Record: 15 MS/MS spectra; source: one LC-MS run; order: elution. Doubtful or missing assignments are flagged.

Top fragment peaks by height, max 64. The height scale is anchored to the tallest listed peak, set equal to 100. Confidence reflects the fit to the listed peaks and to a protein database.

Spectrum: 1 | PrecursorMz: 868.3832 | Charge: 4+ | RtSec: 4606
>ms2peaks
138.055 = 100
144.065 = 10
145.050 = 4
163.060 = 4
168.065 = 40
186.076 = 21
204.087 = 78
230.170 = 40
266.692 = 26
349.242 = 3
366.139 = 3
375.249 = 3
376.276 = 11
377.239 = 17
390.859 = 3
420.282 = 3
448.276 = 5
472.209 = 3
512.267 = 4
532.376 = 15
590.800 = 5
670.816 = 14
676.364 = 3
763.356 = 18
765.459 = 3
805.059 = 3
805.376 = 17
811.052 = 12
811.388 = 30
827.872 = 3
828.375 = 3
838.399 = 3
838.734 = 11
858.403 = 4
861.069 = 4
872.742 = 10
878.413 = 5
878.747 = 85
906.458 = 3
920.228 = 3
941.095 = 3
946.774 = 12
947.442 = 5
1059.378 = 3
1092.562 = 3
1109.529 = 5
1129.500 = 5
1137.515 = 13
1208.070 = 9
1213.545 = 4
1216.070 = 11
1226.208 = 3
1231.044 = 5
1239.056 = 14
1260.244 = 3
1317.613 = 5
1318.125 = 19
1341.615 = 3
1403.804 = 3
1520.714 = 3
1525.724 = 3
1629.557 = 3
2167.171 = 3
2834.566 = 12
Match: [+229.1629]-FANNTEGQC[+57.0215]GTC[+57.0215]TNDRK[+229.1629] carrying about 1038 Da of N-glycan of unsettled composition, taking the precursor as the M+1 isotope peak, 0.90
Precursor neutral mass: 3469.504 Da
Peak annotations: 138.06 oxonium HexNAc fragment | 144.07 oxonium HexNAc fragment | 168.07 oxonium HexNAc-2H2O | 186.08 oxonium HexNAc-H2O | 204.09 oxonium HexNAc | 230.17 cleaved tag | 266.69 y2^2 | 349.24 a1 | 366.14 oxonium HexHexNAc | 376.28 y1 | 377.24 b1 | 420.28 a2 | 448.28 b2 | 532.38 y2 | 590.80 y8^2 | 670.82 y9^2 | 676.36 b4 | 763.36 y11^2 | 811.05 Y0^3 | 811.39 Y0^3 13C | 827.87 y12^2 | 828.38 y12^2 13C | 878.75 Y1^3 | 906.46 b6 | 1216.07 Y0^2 | 1317.61 Y1^2

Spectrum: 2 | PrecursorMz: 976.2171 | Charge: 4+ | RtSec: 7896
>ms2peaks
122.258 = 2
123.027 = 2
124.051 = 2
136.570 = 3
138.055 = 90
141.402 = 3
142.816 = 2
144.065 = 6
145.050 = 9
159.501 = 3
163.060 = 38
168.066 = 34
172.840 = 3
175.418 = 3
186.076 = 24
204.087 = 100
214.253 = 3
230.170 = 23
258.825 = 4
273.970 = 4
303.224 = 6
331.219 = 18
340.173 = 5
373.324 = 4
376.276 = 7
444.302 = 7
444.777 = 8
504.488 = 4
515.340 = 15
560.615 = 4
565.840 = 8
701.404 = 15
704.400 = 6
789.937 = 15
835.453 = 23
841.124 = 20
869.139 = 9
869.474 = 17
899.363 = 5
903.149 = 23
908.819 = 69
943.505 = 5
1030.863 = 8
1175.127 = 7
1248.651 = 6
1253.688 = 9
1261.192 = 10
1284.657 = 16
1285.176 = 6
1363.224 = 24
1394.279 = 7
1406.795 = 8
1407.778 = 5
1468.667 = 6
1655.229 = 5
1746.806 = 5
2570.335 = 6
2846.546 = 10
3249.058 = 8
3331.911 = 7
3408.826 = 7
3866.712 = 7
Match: [+229.1629]-TLAGEN[+1378.4757]QTAFEIEELNRK[+229.1629] as its M+2 isotope, 0.90
Chemical formula: C156[13C]8H269N29[15N]2O76
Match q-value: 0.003
Precursor neutral mass: 3900.839 Da (M+2 peak)
Order not fixed by the main ion series: G4-E5, N6-Q7, T8-A9, F10-E11, I12-E13, E14-R17
Peak annotations: 138.06 oxonium HexNAc fragment | 144.07 oxonium HexNAc fragment | 168.07 oxonium HexNAc-2H2O | 186.08 oxonium HexNAc-H2O | 204.09 oxonium HexNAc | 230.17 cleaved tag | 303.22 a1 | 331.22 b1 | 376.28 y1 | 444.30 b2 | 444.78 y5^2 | 515.34 b3 | 565.84 y7^2 | 701.40 b5 | 789.94 y11^2 | 841.12 Y0^3 | 908.82 Y1^3 | 943.51 b7 | 1261.19 Y0^2 | 1406.80 y9

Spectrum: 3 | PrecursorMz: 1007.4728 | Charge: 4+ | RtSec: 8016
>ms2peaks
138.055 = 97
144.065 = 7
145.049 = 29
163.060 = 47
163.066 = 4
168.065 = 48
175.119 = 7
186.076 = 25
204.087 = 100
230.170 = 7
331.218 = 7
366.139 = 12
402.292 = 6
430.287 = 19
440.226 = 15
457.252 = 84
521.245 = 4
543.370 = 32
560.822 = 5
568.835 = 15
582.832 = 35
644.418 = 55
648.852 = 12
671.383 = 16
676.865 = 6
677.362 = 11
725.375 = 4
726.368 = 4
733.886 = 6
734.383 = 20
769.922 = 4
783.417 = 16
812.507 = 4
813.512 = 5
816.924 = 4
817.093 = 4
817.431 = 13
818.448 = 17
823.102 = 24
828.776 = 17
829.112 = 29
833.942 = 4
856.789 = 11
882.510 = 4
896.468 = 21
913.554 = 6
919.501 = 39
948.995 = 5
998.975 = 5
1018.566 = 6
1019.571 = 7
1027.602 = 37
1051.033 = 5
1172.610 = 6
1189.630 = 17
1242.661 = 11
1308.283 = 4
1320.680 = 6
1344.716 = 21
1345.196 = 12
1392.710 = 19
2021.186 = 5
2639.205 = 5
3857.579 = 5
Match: [+229.1629]-TVLTPATNHMGN[+1540.5285]VTFTIPANR as its M+2 isotope, 0.90
Chemical formula: C164[13C]4H275N32[15N]O77S
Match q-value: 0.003
Precursor neutral mass: 4025.862 Da (M+2 peak)
Order not fixed by the main ion series: P5-A6, T16-I17, P18-N20
Peak annotations: 138.06 oxonium HexNAc fragment | 144.07 oxonium HexNAc fragment | 168.07 oxonium HexNAc-2H2O | 175.12 y1 | 186.08 oxonium HexNAc-H2O | 204.09 oxonium HexNAc | 230.17 cleaved tag | 331.22 b1 | 366.14 oxonium HexHexNAc | 402.29 a2 | 430.29 b2 | 440.23 y4-NH3 | 457.25 y4 | 521.25 internal PATNH | 543.37 b3 | 582.83 b9^2 | 644.42 b4 | 671.38 y6 | 676.87 b11^2 | 677.36 b11^2 13C | 725.38 b12-NH3^2 | 733.89 b12^2 | 734.38 b12^2 13C | 783.42 b13^2 | 812.51 b6 | 813.51 b6 13C | 818.45 y7 | 828.78 Y0^3 | 829.11 Y0^3 13C | 833.94 b14^2 | 896.47 Y1^3 | 913.55 b7 | 919.50 y8 | 949.00 b16-H2O^2 | 1018.57 y9 | 1019.57 y9 13C | 1027.60 b8 | 1172.61 y11-NH3 | 1189.63 y11 | 1242.66 Y0^2 | 1320.68 y12

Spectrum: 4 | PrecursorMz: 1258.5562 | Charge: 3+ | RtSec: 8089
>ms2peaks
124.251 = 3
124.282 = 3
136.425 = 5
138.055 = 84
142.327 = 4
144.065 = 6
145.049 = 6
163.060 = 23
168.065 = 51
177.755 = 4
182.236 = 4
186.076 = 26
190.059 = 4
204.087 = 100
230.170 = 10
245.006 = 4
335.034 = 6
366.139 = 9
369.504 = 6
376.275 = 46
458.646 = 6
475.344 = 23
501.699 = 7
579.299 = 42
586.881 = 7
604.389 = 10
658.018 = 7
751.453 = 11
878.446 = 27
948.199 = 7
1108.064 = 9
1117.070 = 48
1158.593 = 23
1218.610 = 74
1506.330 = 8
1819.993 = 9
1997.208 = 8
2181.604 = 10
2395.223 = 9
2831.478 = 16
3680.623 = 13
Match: [+229.1629]-FSDGLESN[+1540.5285]SSTQFEVK[+229.1629], 0.90
Chemical formula: C150[13C]8H251N23[15N]2O79
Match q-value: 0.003
Precursor neutral mass: 3772.647 Da
Order not fixed by the main ion series: F1-D3, G4-E6, S7-Q12
Peak annotations: 138.06 oxonium HexNAc fragment | 144.07 oxonium HexNAc fragment | 168.07 oxonium HexNAc-2H2O | 186.08 oxonium HexNAc-H2O | 204.09 oxonium HexNAc | 230.17 cleaved tag | 366.14 oxonium HexHexNAc | 376.28 y1 | 475.34 y2 | 579.30 b3 | 604.39 y3 | 751.45 y4 | 878.45 b6 | 1117.07 Y0^2 | 1218.61 Y1^2

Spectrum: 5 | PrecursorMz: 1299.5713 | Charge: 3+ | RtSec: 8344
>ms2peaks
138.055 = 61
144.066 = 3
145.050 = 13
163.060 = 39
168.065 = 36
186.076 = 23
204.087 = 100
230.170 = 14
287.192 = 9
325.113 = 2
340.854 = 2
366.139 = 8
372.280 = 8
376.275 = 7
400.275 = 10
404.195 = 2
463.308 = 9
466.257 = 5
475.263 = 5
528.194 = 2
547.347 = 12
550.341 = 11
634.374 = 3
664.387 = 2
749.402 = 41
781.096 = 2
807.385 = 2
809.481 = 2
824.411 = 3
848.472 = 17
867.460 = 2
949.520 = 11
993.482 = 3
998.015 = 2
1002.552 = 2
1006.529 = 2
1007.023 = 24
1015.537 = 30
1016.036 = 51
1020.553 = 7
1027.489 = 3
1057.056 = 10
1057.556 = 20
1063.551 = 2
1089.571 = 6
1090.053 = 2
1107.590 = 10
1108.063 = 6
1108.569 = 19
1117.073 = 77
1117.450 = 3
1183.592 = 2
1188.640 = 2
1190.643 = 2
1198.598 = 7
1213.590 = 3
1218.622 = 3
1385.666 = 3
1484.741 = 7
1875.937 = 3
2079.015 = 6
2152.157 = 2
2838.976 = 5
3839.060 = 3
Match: [+229.1629]-GIFSDVTASVC[+57.0215]N[+1864.6342]SSK[+229.1629] as its M+2 isotope, 0.90
Chemical formula: C151[13C]8H262N22[15N]2O84S
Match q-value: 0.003
Precursor neutral mass: 3895.692 Da (M+2 peak)
Order not fixed by the main ion series: none
Peak annotations: 138.06 oxonium HexNAc fragment | 144.07 oxonium HexNAc fragment | 168.07 oxonium HexNAc-2H2O | 186.08 oxonium HexNAc-H2O | 204.09 oxonium HexNAc | 230.17 cleaved tag | 287.19 b1 | 366.14 oxonium HexHexNAc | 372.28 a2 | 376.28 y1 | 400.28 b2 | 404.20 y5-NH3^2 | 463.31 y2 | 528.19 oxonium Hex2HexNAc | 547.35 b3 | 550.34 y3 | 634.37 b4 | 664.39 y4 | 749.40 b5 | 807.39 y5-NH3 | 824.41 y5 | 848.47 b6 | 949.52 b7 | 993.48 y7-NH3 | 1002.55 b8-H2O | 1015.54 Y0^2 | 1016.04 Y0^2 13C | 1020.55 b8 | 1063.55 y8-H2O | 1089.57 b9-H2O | 1107.59 b9 | 1117.07 Y1^2 | 1188.64 b10-H2O | 1218.62 Y2^2

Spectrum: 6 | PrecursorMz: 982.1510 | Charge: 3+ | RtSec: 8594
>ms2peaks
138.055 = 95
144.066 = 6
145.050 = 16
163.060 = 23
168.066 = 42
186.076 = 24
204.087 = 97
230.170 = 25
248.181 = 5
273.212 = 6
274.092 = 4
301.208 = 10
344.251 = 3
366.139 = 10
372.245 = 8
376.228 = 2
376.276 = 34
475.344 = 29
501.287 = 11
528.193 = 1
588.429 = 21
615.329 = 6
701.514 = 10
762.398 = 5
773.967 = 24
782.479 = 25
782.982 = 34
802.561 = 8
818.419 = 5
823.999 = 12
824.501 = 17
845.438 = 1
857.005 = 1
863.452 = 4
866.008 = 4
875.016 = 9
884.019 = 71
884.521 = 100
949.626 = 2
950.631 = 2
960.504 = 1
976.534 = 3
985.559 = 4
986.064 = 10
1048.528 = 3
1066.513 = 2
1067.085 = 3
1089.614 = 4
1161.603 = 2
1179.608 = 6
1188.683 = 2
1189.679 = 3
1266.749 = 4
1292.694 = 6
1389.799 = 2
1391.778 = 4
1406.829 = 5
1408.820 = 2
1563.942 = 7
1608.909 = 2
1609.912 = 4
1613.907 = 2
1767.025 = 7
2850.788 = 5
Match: [+229.1629]-AAEN[+1378.4757]FTLLVK[+229.1629] as its M+2 isotope, 0.90
Chemical formula: C119[13C]8H210N16[15N]2O59
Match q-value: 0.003
Precursor neutral mass: 2943.431 Da (M+2 peak)
Order not fixed by the main ion series: none
Peak annotations: 138.06 oxonium HexNAc fragment | 144.07 oxonium HexNAc fragment | 168.07 oxonium HexNAc-2H2O | 186.08 oxonium HexNAc-H2O | 204.09 oxonium HexNAc | 230.17 cleaved tag | 273.21 a1 | 301.21 b1 | 344.25 a2 | 366.14 oxonium HexHexNAc | 372.25 b2 | 376.28 y1 | 475.34 y2 | 501.29 b3 | 528.19 oxonium Hex2HexNAc | 588.43 y3 | 615.33 b4 | 701.51 y4 | 762.40 b5 | 782.48 Y0^2 | 782.98 Y0^2 13C | 802.56 y5 | 845.44 b6-H2O | 863.45 b6 | 884.02 Y1^2 | 884.52 Y1^2 13C | 949.63 y6 | 950.63 y6 13C | 976.53 b7 | 985.56 Y2^2 | 986.06 Y2^2 13C | 1089.61 b8 | 1188.68 b9 | 1189.68 b9 13C | 1563.94 Y0 | 1767.03 Y1

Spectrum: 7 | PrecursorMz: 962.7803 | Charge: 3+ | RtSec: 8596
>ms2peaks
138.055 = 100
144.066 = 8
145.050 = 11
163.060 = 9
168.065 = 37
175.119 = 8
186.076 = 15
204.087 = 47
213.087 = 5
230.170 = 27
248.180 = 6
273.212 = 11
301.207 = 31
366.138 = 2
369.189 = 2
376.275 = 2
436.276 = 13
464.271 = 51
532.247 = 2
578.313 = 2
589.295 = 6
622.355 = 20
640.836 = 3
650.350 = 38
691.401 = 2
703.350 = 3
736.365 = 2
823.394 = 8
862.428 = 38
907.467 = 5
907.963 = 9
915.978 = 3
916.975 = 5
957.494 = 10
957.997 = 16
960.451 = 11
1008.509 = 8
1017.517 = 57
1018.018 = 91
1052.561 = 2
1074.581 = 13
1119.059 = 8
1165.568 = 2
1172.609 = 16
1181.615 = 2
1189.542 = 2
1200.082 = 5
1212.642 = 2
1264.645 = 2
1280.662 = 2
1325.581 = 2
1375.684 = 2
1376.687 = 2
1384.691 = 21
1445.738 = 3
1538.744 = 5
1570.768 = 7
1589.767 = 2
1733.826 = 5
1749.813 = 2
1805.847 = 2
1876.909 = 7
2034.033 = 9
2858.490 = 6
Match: [+229.1629]-AYWPDVIHSFPN[+1054.3700]R as its M+1 isotope, 0.90
Chemical formula: C124[13C]4H190N23[15N]O51
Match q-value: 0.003
Precursor neutral mass: 2885.319 Da (M+1 peak)
Order not fixed by the main ion series: P4-D5, V6-I7, H8-F10, P11-N12
Peak annotations: 138.06 oxonium HexNAc fragment | 144.07 oxonium HexNAc fragment | 168.07 oxonium HexNAc-2H2O | 175.12 y1 | 186.08 oxonium HexNAc-H2O | 204.09 oxonium HexNAc | 213.09 internal PD | 230.17 cleaved tag | 273.21 a1 | 301.21 b1 | 366.14 oxonium HexHexNAc | 369.19 y3-NH3 | 436.28 a2 | 464.27 b2 | 622.36 a3 | 640.84 b9-H2O^2 | 650.35 b3 | 862.43 b5 | 915.98 Y0^2 | 1017.52 Y1^2 | 1018.02 Y1^2 13C | 1074.58 b7 | 1119.06 Y2^2 | 1181.62 y10 | 1200.08 Y3^2 | 1280.66 b9-H2O | 1445.74 b10 | 2034.03 Y1

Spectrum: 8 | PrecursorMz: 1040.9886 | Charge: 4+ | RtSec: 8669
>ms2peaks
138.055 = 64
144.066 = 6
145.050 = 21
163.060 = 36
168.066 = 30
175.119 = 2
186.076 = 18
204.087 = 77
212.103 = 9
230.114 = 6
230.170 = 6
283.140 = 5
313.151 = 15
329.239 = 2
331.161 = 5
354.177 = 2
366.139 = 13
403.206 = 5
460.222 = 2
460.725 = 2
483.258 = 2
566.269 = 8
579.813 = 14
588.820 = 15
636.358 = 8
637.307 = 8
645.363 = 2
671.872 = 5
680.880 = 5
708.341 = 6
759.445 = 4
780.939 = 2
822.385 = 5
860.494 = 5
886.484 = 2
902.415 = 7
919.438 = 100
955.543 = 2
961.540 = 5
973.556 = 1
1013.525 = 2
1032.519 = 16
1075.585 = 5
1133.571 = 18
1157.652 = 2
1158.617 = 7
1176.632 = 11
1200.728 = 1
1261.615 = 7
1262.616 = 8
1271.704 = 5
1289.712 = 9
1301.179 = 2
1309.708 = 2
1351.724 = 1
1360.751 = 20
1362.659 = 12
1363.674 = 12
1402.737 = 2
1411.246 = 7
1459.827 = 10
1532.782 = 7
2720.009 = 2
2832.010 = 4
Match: [+229.1629]-VN[+1540.5285]LTTNTIAVTQTLPNAAYNNR as its M+2 isotope, 0.90
Chemical formula: C168[13C]4H285N34[15N]O82
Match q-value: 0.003
Precursor neutral mass: 4159.925 Da (M+2 peak)
Order not fixed by the main ion series: N2-T7, A9-Q12
Peak annotations: 138.06 oxonium HexNAc fragment | 144.07 oxonium HexNAc fragment | 168.07 oxonium HexNAc-2H2O | 175.12 y1 | 186.08 oxonium HexNAc-H2O | 204.09 oxonium HexNAc | 212.10 internal PN | 230.11 internal TQ | 230.17 cleaved tag | 283.14 internal PNA | 313.15 internal TQT-H2O | 329.24 b1 | 331.16 internal TQT | 354.18 internal PNAA | 366.14 oxonium HexHexNAc | 403.21 y3 | 460.22 y8^2 | 460.73 y8^2 13C | 566.27 y4 | 637.31 y5 | 708.34 y6 | 822.39 y7 | 902.42 y8-NH3 | 919.44 y8 | 955.54 b7-H2O | 973.56 b7 | 1032.52 y9 | 1133.57 y10 | 1309.71 Y0^2 | 1411.25 Y1^2 | 1532.78 y14

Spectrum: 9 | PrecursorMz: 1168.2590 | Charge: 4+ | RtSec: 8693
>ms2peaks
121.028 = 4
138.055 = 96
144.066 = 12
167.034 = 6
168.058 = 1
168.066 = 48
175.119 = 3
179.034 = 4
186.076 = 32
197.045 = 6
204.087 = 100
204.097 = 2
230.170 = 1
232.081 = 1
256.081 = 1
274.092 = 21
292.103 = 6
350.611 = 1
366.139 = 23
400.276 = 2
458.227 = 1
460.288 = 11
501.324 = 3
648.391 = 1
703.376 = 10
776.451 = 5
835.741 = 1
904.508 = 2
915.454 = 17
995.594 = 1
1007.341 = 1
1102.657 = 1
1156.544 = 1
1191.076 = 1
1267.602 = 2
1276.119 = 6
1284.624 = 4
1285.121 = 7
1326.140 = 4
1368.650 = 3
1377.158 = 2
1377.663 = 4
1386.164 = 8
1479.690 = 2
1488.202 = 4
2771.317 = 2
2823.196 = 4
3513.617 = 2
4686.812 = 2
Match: [+229.1629]-GLTFQQNASSMC[+57.0215]VPDQDTAIR plus an N-glycan near 2102 Da; its composition is open, 0.90
Precursor neutral mass: 4669.007 Da
Peak annotations: 138.06 oxonium HexNAc fragment | 144.07 oxonium HexNAc fragment | 168.07 oxonium HexNAc-2H2O | 175.12 y1 | 186.08 oxonium HexNAc-H2O | 204.09 oxonium HexNAc | 230.17 cleaved tag | 366.14 oxonium HexHexNAc | 400.28 b2 | 458.23 y8^2 | 460.29 y4 | 501.32 b3 | 648.39 b4 | 703.38 y6 | 776.45 b5 | 904.51 b6 | 915.45 y8 | 1156.54 y10-H2O | 1284.62 Y0^2 | 1285.12 Y0^2 13C | 1377.66 b11-NH3 | 1386.16 Y1^2 | 2771.32 Y1

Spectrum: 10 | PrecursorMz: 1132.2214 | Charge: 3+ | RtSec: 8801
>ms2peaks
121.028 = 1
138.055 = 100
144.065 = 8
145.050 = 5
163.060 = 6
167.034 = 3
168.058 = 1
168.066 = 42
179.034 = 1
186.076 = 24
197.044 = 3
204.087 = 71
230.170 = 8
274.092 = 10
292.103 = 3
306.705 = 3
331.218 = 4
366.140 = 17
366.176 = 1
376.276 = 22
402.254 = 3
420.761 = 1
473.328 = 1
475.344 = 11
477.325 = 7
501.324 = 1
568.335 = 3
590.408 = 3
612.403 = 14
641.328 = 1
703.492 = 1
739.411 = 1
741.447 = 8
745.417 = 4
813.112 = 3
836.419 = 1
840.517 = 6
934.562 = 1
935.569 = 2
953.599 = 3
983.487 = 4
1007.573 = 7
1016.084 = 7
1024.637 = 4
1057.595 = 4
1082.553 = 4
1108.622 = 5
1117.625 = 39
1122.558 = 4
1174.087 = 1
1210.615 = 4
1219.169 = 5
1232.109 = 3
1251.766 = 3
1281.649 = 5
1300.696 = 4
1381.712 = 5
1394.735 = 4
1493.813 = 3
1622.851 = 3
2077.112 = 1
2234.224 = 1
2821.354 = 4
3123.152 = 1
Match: [+229.1629]-TNSTFVQALVEHVK[+229.1629], glycosylated (about 1362 Da of glycan, composition uncertain), taking the precursor as the M+1 isotope peak, 0.90
Precursor neutral mass: 3393.642 Da
Peak annotations: 138.06 oxonium HexNAc fragment | 144.07 oxonium HexNAc fragment | 168.07 oxonium HexNAc-2H2O | 186.08 oxonium HexNAc-H2O | 204.09 oxonium HexNAc | 230.17 cleaved tag | 306.71 y3^2 | 331.22 b1 | 366.14 oxonium HexHexNAc | 366.18 internal VEH | 376.28 y1 | 420.76 y5^2 | 475.34 y2 | 568.34 y8-NH3^2 | 612.40 y3 | 741.45 y4 | 745.42 Y1^3 | 813.11 Y2^3 | 840.52 y5 | 953.60 y6 | 1016.08 Y0^2 | 1024.64 y7 | 1117.63 Y1^2 | 1219.17 Y2^2 | 1251.77 y9

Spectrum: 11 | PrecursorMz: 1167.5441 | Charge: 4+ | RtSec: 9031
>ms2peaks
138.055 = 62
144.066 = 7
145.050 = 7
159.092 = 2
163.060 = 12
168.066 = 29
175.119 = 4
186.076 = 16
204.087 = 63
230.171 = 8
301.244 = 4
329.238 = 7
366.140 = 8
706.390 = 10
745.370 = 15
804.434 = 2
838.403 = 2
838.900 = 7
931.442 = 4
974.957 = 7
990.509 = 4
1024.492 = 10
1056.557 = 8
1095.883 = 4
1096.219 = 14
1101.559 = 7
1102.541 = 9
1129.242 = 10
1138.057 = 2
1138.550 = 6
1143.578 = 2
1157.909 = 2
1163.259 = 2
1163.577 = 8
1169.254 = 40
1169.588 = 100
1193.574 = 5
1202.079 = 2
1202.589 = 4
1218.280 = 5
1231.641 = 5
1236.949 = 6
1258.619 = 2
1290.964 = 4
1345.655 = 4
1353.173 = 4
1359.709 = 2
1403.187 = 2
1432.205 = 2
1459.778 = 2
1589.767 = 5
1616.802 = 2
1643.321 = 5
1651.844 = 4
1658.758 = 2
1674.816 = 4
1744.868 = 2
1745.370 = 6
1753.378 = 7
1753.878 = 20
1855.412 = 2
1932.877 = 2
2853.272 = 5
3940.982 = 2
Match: [+229.1629]-VNGTWLQAGVVSWGEGC[+57.0215]AQPNRPGIYTR, glycosylated (about 1362 Da of glycan, composition uncertain), taking the precursor as the M+2 isotope peak, 0.90
Precursor neutral mass: 4666.147 Da
Peak annotations: 138.06 oxonium HexNAc fragment | 144.07 oxonium HexNAc fragment | 159.09 immonium W | 168.07 oxonium HexNAc-2H2O | 175.12 y1 | 186.08 oxonium HexNAc-H2O | 204.09 oxonium HexNAc | 230.17 cleaved tag | 301.24 a1 | 329.24 b1 | 366.14 oxonium HexHexNAc | 706.39 y6 | 745.37 y13^2 | 838.40 y15^2 | 931.44 y16^2 | 974.96 y17^2 | 1024.49 y18^2 | 1056.56 y9-NH3 | 1101.56 Y0^3 | 1102.54 y20^2 | 1138.06 y21^2 | 1138.55 y21^2 13C | 1169.25 Y1^3 | 1169.59 Y1^3 13C | 1193.57 y22-NH3^2 | 1202.08 y22^2 | 1202.59 y22^2 13C | 1236.95 Y2^3 | 1258.62 y23^2 | 1290.96 Y3^3 | 1651.84 Y0^2 | 1658.76 y15-NH3 | 1753.38 Y1^2 | 1753.88 Y1^2 13C

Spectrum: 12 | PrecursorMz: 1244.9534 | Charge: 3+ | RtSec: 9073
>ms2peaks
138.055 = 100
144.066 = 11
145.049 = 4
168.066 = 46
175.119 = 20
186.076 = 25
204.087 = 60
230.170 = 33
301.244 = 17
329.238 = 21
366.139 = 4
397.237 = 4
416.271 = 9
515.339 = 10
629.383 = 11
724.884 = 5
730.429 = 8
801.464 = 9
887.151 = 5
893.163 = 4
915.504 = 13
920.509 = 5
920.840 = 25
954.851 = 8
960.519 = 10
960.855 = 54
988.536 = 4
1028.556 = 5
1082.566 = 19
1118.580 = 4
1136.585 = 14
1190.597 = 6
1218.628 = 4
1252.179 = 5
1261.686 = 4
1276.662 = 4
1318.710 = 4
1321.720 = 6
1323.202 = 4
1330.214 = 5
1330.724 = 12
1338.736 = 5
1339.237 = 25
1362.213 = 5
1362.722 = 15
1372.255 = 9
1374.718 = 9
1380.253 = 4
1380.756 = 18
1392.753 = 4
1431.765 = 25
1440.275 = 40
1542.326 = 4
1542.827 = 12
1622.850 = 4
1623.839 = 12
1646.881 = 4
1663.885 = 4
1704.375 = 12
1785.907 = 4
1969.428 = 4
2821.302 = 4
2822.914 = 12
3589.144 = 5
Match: [+229.1629]-VSVNTAN[+1054.3700]VTLGPQLMEVTVYRR as its M+2 isotope, 0.90
Chemical formula: C154[13C]4H265N34[15N]O65S
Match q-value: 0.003
Precursor neutral mass: 3731.838 Da (M+2 peak)
Order not fixed by the main ion series: V8-L10, G11-E16, V17-R21
Peak annotations: 138.06 oxonium HexNAc fragment | 144.07 oxonium HexNAc fragment | 168.07 oxonium HexNAc-2H2O | 175.12 y1 | 186.08 oxonium HexNAc-H2O | 204.09 oxonium HexNAc | 230.17 cleaved tag | 301.24 a1 | 329.24 b1 | 366.14 oxonium HexHexNAc | 397.24 y6^2 | 416.27 b2 | 515.34 b3 | 629.38 b4 | 724.88 y12^2 | 730.43 b5 | 801.46 b6 | 915.50 b7 | 960.52 Y1^3 | 960.86 Y1^3 13C | 1338.74 Y0^2 | 1339.24 Y0^2 13C | 1374.72 y11-NH3 | 1440.28 Y1^2 | 1622.85 Y3^2

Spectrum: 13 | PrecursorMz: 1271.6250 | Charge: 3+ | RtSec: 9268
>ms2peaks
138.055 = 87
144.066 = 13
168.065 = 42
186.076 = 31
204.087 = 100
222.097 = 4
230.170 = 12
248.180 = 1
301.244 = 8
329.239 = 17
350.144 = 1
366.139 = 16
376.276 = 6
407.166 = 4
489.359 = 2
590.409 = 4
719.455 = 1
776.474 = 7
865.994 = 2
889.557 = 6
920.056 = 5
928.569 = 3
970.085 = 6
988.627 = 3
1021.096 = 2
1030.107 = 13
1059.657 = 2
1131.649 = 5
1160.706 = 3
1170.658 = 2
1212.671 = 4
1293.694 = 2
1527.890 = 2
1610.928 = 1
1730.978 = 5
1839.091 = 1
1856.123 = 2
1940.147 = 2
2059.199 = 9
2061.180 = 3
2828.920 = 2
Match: [+229.1629]-VPGNVTAVLGETLK[+229.1629] with an N-glycan of about 1956 Da, composition not settled, taking the precursor as the M+1 isotope peak, 0.90
Precursor neutral mass: 3811.853 Da
Peak annotations: 138.06 oxonium HexNAc fragment | 144.07 oxonium HexNAc fragment | 168.07 oxonium HexNAc-2H2O | 186.08 oxonium HexNAc-H2O | 204.09 oxonium HexNAc | 230.17 cleaved tag | 301.24 a1 | 329.24 b1 | 366.14 oxonium HexHexNAc | 376.28 y1 | 489.36 y2 | 590.41 y3 | 719.46 y4 | 776.47 y5 | 889.56 y6 | 928.57 Y0^2 | 988.63 y7 | 1030.11 Y1^2 | 1059.66 y8 | 1131.65 Y2^2 | 1160.71 y9 | 1212.67 Y3^2 | 1293.69 Y4^2 | 1527.89 y13 | 1856.12 Y0 | 2059.20 Y1

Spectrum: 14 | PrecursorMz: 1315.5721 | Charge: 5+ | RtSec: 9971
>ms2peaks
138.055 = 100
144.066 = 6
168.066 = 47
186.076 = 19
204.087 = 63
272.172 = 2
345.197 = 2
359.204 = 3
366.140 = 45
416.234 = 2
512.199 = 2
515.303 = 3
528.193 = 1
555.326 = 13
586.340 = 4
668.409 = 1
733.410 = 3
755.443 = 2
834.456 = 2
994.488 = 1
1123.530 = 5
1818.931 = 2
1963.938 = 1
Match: unassigned
Precursor neutral mass: 6572.824 Da

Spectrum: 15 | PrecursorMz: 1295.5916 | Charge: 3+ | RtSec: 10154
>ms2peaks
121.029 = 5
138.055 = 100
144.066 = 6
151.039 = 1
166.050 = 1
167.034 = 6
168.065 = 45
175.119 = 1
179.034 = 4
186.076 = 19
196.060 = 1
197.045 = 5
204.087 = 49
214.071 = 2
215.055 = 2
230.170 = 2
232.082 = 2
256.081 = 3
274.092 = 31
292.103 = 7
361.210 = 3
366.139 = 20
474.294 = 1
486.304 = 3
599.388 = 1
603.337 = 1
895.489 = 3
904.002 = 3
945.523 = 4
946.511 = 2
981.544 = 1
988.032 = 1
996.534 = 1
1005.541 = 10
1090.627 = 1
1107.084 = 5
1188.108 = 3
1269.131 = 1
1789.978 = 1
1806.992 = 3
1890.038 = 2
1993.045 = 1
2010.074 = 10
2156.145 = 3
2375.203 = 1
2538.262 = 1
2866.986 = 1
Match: [+229.1629]-MIENGSLSFLPTLR, glycosylated (about 2077 Da of glycan, composition uncertain), taking the precursor as the M+1 isotope peak, 0.90
Precursor neutral mass: 3883.753 Da
Peak annotations: 138.06 oxonium HexNAc fragment | 144.07 oxonium HexNAc fragment | 168.07 oxonium HexNAc-2H2O | 175.12 y1 | 186.08 oxonium HexNAc-H2O | 204.09 oxonium HexNAc | 230.17 cleaved tag | 361.21 b1 | 366.14 oxonium HexHexNAc | 474.29 b2 | 486.30 y4 | 599.39 y5 | 603.34 b3 | 904.00 Y0^2 | 1005.54 Y1^2 | 1090.63 y10 | 1107.08 Y2^2 | 1188.11 Y3^2 | 1269.13 Y4^2 | 1806.99 Y0 | 2010.07 Y1 | 2156.15 Y1+Fuc | 2375.20 Y3

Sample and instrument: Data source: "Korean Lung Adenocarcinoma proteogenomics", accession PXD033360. Sample from Homo sapiens. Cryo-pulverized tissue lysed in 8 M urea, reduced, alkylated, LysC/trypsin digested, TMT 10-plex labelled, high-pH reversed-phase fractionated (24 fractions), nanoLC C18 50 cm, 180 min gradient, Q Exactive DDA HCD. The sample: material: lung tissue; clinical group: never-smoker lung adenocarcinoma without EGFR or ALK alteration; extract: tryptic peptides, high-pH reversed-phase fraction, global proteome; fraction: 6. The protease here was trypsin. Instrument: Q Exactive (fragmentation by HCD).